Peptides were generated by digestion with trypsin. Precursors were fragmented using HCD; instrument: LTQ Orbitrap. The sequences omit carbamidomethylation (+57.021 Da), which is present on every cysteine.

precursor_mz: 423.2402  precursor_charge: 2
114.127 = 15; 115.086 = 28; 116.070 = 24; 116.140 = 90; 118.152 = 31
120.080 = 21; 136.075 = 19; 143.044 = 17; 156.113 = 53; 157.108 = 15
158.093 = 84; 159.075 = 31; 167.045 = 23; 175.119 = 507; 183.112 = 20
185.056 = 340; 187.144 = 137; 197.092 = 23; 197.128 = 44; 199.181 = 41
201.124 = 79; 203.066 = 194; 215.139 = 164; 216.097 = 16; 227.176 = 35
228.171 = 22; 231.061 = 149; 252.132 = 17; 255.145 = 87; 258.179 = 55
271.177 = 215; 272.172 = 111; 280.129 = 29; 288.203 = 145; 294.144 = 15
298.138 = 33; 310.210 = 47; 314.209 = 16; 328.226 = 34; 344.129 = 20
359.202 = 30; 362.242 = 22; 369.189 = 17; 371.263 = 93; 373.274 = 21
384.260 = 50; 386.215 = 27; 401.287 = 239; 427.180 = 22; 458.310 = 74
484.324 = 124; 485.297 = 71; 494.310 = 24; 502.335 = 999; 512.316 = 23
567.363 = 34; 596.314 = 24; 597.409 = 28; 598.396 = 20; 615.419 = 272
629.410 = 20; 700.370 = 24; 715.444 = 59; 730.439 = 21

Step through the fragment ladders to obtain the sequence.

The uncharged mass of the precursor at m/z 423.2402 (2+) is 844.466 Da.

Beginning at water plus a proton (19.018), read the y ions from the C-terminus:
y1 175.119: +156.101 = R
y2 288.203: +113.084 = L/I
y3 401.287: +113.084 = L/I
y4 502.335: +101.048 = T
y5 615.419: +113.084 = L/I
y6 730.439: +115.020 = D
MH+ - last y ion: 115.03 = D

We match the spectrum to DDITLLR, calculated mass 844.465 Da. The ladders do not distinguish L from I.

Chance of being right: 99%
Peak identities:
157.108 → y1-H2O+
158.093 → y1-NH3+
175.119 → y1+
187.144 → internal IT-CO
197.128 → internal IT-H2O
199.181 → internal LL-CO
203.066 → a2+
215.139 → internal IT
227.176 → internal LL
231.061 → b2+
271.177 → y2-NH3+
288.203 → y2+
310.210 → internal ITL-H2O
328.226 → internal ITL
384.260 → y3-NH3+
401.287 → y3+
427.180 → b4-H2O+
484.324 → y4-H2O+
502.335 → y4+
597.409 → y5-H2O+
598.396 → y5-NH3+
615.419 → y5+
730.439 → y6+